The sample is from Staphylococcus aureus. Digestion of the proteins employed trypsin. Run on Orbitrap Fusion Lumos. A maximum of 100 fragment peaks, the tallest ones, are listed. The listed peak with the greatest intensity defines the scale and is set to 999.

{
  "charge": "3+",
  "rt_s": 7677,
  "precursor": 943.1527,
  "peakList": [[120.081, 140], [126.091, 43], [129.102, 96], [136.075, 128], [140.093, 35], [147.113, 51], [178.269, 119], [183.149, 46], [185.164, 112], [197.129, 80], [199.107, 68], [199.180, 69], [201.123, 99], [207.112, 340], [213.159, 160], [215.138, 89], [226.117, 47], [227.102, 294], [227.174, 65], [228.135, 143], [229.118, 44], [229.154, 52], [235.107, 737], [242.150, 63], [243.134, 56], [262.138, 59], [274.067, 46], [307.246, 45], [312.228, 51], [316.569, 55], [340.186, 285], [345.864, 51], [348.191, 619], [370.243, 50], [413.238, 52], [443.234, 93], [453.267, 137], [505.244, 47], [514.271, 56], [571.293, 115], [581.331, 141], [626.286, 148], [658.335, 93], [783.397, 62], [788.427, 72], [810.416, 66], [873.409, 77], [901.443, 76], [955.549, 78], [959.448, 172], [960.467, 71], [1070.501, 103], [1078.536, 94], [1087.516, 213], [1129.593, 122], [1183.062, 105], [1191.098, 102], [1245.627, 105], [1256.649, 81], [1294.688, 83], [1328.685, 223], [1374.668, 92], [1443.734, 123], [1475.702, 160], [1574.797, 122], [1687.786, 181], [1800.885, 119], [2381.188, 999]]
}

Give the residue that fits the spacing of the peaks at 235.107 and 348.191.
The peaks are 113.084 apart, matching leucine or isoleucine (L/I) with residue mass 113.084.

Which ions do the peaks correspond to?
imm F 120.081
y1-H2O 129.102
imm Y 136.075
y1 147.113
int LV-CO 185.164
int VP 197.129
int PE-CO 199.107
int IL-CO 199.180
int ID-CO 201.123
a2 207.112
int LV 213.159
int EI-CO 215.138
int PE 227.102
int IL 227.174
int ID 229.118
b2 235.107
int LQ 242.150
int EI 243.134
y2 262.138
int PEI 340.186
b3 348.191
int KIQ 370.243
int PEILQ 581.331
y5 626.286
y8 959.448
y9 1087.516
y20++ 1191.098
y11 1328.685
y12 1443.734
y14 1687.786
y15 1800.885
y20 2381.188

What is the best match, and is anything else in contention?
SFLVPEILQIDEDKIQSFVNSYDK (firm)

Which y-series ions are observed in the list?
y1, y2, y5, y8, y9, y11, y12, y14, y15 and y20.

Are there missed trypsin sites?
Missed cleavage count: 1; located after K14.